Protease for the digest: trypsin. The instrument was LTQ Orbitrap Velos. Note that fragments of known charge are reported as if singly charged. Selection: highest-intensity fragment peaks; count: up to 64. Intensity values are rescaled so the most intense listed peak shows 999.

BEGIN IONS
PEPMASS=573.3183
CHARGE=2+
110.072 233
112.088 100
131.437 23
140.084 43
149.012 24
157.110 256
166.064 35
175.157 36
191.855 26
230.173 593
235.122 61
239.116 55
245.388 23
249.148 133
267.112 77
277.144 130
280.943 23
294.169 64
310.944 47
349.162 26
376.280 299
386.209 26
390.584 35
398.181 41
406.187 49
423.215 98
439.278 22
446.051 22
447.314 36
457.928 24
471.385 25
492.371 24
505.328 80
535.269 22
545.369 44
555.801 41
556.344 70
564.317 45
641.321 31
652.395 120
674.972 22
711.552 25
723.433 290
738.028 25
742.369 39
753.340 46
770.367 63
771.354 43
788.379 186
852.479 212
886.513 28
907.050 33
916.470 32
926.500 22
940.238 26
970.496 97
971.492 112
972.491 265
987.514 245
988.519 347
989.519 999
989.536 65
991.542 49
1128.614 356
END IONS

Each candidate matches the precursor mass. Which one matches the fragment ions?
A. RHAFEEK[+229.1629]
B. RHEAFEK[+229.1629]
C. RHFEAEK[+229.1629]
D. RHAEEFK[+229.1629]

B
Compare the matched b and y ions: 7 for A, 9 for B, 7 for C and 6 for D.

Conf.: 99%
Ion assignments:
mz,ion
110.072,imm. H
112.088,imm. R-NH3
230.173,whole tag
239.116,b(4)-NH3²⁺
267.112,int(HE)
277.144,b(2)-NH3
294.169,b(2)
376.280,y(1)
406.187,b(3)-NH3
423.215,b(3)
505.328,y(2)
564.317,p-H2O²⁺
641.321,b(5)
652.395,y(3)
723.433,y(4)
742.369,a(6)
753.340,b(6)-NH3
770.367,b(6)
852.479,y(5)
989.536,y(6)